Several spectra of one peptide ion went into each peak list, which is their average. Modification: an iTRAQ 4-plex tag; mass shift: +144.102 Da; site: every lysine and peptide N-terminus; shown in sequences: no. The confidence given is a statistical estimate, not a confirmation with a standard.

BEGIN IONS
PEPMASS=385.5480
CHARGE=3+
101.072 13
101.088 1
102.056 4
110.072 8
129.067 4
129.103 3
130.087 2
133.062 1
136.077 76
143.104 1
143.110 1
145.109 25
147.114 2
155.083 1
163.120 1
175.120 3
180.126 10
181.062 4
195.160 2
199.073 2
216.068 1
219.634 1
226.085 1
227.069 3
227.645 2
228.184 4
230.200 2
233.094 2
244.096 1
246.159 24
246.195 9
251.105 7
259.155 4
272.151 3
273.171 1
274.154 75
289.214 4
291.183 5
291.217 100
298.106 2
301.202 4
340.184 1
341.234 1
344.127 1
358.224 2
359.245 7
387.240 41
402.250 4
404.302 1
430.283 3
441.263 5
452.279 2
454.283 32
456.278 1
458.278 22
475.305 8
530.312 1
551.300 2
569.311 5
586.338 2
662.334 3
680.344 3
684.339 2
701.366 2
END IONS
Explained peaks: 101.072 imm. Q | 102.056 imm. E | 136.077 imm. Y | 145.109 intact tag | 227.645 y2++ | 244.096 internal-QD | 246.159 a1+ | 274.154 b1+ | 291.217 y1+ | 340.184 y4-H2O++ | 359.245 a2+ | 387.240 b2+ | 430.283 a3+ | 454.283 y2+ | 458.278 b3+ | 551.300 y3-H2O+ | 569.311 y3+ | 586.338 b4+ | 680.344 y4-NH3+ | 684.339 b5-NH3+ | 701.366 b5+
Proposed peptide: EIAQDYK (prob. 99%)
Molecular formula: C46[13C]6H83N11[15N]2O16
Calculated mass: 1153.6223 Da
Backbone bonds with an ion: 6 of 6
Residues whose order the peaks leave open: none

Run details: The material is from Plasmodium falciparum. Method used for fragmentation: HCD.